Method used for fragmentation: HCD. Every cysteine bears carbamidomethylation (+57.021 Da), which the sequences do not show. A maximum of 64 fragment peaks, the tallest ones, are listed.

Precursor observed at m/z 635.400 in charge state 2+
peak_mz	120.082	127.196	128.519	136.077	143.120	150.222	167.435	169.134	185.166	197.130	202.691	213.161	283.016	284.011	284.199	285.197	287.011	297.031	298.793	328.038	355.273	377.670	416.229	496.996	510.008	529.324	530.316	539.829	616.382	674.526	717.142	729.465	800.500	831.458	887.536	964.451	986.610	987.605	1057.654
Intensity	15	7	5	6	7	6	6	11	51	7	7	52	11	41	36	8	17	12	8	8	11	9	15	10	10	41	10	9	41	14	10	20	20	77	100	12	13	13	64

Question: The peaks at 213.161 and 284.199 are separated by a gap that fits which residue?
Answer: Observed 71.038, residue mass 71.037, matched to alanine (A).

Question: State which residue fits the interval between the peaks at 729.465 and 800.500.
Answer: Between the peaks lies a gap of 71.035, matching alanine (A), for which the residue mass is 71.037.

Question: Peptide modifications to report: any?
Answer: No, there is none to report.

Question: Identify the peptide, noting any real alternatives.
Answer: LVAVSAIAEKLR
Estimated probability: 99%
Also possible: nothing close

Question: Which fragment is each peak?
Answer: 185.166: a2, 213.161: b2, 284.199: b3, 529.324: y10 2+, 539.829: b11-NH3 2+, 616.382: y5, 729.465: y6, 800.500: y7, 887.536: y8, 986.610: y9, 987.605: y9 M+1

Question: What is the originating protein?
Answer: Interleukin-17 receptor D (IL17RD, Q8NFM7), residues 451 to 462.

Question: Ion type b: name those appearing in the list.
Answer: b2 and b3.

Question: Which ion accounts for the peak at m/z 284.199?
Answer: m/z 284.199 = b3; the first 3 residues (LVA), charge 1+.

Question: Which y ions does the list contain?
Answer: y5, y6, y7, y8, y9 and y10.